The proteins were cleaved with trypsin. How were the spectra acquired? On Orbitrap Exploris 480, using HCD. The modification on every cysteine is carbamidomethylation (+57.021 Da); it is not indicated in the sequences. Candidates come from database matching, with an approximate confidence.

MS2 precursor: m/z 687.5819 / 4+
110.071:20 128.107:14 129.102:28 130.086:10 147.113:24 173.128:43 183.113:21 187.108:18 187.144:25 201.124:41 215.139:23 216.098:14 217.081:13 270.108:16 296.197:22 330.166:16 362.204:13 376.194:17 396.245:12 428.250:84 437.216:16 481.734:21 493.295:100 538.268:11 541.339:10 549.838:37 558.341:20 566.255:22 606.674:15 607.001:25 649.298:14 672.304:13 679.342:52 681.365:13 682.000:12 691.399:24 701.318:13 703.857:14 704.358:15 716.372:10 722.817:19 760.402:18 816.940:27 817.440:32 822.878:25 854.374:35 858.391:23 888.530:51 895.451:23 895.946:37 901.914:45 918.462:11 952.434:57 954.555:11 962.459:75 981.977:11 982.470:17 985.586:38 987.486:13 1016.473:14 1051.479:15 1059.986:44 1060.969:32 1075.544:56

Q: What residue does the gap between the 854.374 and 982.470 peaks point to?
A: Gap of 128.096 observed, consistent with residue mass 128.095 for lysine (K).

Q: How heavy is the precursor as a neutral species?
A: 2746.298 Da [(m/z − 1.00728) × 4].

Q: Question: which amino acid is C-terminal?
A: R = arginine.

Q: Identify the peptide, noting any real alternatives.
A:
1. VTLTDVSQTSASLM(ox)WEKPEHDGGSR 99%

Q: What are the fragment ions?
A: y(4) (376.194); y(8) (854.374); y(9) +K (982.470); y(11)++ +WE (649.298); y(12)++ +M(ox) (722.817); y(14)++ +SL (822.878); y(15)++ +A (858.391); y(16)++ +S (901.914); y(17)++ +T (952.434); y(18)++ +Q (1016.473); y(19)++ +S (1059.986); b(2) +VT (201.124); y(19)-NH3++ (1051.479); b(2)-H2O (183.113); b(3)-H2O (296.197); b(18)-NH3++ (987.486); a(2) (173.128); internal LTD (330.166); imm H (110.071)
Probably co-isolated: LEGHELPADLPPHLIPPSK/3 at m/z 687.38, with y(1) (147.113); y(4) (428.250); b(4) (437.216); b(5) (566.255); b(6) (679.342); y(8) (888.530); b(9) (962.459); y(9) (985.586); b(10) (1075.544)